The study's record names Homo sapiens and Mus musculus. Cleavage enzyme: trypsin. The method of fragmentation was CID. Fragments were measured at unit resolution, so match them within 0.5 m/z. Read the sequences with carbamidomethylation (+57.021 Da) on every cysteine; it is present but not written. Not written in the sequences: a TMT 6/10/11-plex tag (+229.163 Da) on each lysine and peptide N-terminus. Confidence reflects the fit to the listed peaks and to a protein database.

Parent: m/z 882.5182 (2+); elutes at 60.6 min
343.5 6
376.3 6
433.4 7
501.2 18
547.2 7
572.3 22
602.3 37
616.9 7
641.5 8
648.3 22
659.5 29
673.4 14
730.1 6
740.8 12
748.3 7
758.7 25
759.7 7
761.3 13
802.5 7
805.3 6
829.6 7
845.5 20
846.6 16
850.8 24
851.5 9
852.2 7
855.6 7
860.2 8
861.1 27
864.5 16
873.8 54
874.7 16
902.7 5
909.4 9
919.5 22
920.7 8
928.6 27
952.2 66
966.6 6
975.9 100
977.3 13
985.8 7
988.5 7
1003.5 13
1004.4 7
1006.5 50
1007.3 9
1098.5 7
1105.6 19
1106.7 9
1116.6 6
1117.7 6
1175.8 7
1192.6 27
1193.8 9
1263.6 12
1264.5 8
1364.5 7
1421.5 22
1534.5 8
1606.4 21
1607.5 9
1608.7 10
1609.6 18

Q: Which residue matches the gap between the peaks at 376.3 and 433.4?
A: They sit 57.1 apart, and that matches glycine (G) (residue mass 57.0).

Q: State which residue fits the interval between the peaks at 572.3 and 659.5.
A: Gap 87.2: serine (S), residue mass 87.0.

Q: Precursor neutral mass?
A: In daltons, 1763.022, from (m/z − 1.00728) × 2.

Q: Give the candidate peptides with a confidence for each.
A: LGTASVSGTITNGK [firm, 99%]

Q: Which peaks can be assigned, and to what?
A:
376.3 y1
433.4 y2
501.2 b3
547.2 y3
572.3 b4
648.3 y4
659.5 b5
761.3 y5
873.8 precursor-H2O++
919.5 y7
988.5 y8-H2O
1003.5 b9
1004.4 b9 iso1
1006.5 y8
1007.3 y8 iso1
1098.5 b10-H2O
1105.6 y9
1106.7 y9 iso1
1116.6 b10
1192.6 y10
1263.6 y11
1264.5 y11 iso1